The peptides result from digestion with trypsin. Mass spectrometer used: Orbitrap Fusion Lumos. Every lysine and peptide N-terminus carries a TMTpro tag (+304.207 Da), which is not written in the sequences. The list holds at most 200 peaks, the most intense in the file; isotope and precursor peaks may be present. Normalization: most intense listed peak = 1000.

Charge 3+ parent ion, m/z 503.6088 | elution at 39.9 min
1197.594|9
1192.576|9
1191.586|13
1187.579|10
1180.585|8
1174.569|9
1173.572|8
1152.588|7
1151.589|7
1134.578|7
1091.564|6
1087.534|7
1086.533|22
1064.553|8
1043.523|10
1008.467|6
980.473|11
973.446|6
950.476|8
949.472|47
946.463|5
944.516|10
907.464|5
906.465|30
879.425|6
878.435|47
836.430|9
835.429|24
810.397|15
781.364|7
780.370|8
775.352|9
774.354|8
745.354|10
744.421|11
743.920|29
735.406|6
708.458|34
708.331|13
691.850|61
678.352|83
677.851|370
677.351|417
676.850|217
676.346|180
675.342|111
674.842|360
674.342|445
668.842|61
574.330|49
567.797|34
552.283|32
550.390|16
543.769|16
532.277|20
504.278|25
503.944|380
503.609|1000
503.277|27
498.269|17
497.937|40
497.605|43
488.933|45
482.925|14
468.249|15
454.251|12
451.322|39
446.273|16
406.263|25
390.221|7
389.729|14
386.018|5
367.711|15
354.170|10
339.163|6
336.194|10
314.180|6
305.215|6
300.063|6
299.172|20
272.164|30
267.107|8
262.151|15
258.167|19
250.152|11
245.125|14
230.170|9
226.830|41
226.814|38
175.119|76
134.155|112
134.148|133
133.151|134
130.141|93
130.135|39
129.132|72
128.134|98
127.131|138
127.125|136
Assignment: THAGIEQAISR and a sodium ion in place of a proton (+21.982 Da), position not fixed by the fragments
Chance of being right: 90%
Neutral mass: 1507.805 Da
Annotation: [(127.125, "reporter ion"), (127.131, "reporter ion"), (128.134, "reporter ion"), (129.132, "reporter ion"), (130.135, "reporter ion"), (130.141, "reporter ion"), (133.151, "reporter ion"), (134.148, "reporter ion"), (134.155, "reporter ion"), (175.119, "y1"), (245.125, "y2-NH3"), (262.151, "y2"), (272.164, "b2++"), (305.215, "intact tag"), (336.194, "b4++"), (406.263, "b1"), (446.273, "y4"), (468.249, "b6++"), (497.605, "p-H2O+++"), (497.937, "p-H2O+++ iso1"), (498.269, "p-H2O+++ iso2"), (503.609, "p+++"), (503.944, "p+++ iso1"), (504.278, "p+++ iso2"), (532.277, "b7++"), (543.769, "y10-NH3++"), (552.283, "y10++"), (567.797, "b8++"), (574.330, "y5"), (708.331, "y6-NH3"), (878.435, "y8-NH3"), (949.472, "y9-NH3"), (950.476, "y9-NH3 iso1"), (1086.533, "y10-NH3"), (1087.534, "y10-NH3 iso1"), (1134.578, "b8")]